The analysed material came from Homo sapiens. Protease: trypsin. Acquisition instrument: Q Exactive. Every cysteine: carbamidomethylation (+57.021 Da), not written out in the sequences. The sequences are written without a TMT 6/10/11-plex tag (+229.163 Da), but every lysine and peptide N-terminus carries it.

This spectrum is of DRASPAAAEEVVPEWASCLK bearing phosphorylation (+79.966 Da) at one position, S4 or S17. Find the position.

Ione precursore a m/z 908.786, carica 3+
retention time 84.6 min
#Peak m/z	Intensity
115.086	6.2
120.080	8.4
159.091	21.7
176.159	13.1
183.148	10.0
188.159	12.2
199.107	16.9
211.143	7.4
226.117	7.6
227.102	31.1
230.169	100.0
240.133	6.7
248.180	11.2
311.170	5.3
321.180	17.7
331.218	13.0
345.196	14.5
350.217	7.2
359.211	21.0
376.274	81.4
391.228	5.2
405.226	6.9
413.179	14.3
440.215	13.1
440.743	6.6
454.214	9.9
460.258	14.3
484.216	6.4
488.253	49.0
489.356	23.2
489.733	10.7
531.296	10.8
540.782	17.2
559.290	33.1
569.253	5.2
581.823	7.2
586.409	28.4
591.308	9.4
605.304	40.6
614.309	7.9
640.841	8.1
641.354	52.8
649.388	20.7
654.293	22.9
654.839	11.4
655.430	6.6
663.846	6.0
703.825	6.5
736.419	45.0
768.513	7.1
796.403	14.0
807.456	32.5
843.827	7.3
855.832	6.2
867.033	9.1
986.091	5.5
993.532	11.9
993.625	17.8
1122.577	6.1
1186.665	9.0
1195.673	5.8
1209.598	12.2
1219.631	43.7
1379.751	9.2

Site assignment: S4 (DRAS(ph)PAAAEEVVPEWASCLK). Looking at y4 at 736.419, y5 at 807.456 and y8 at 1219.631, the match is with S4, not with S17.

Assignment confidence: very high
Fragment assignments:
y1	376.274
y2	489.356
y3	649.388
y4	736.419
y5	807.456
y6	993.532
y7	1122.577
y8	1219.631
b1	345.196
b6²⁺	454.214
b7²⁺	489.733
b10²⁺	654.293
b11²⁺	703.825
b4-H3PO4	641.354
b4-H3PO4²⁺	321.180
b6-H3PO4²⁺	405.226
b7-H3PO4²⁺	440.743
b9-H3PO4²⁺	540.782
b10-H3PO4	1209.598
b10-H3PO4²⁺	605.304
b11-H3PO4²⁺	654.839
internal-PE-CO	199.107
internal-PE	227.102
internal-PAA	240.133
internal-PAAA	311.170
internal-PEW	413.179
internal-PAAAE	440.215
internal-PEWA	484.216
internal-PAAAEE	569.253
W immonium	159.091
intact tag	230.169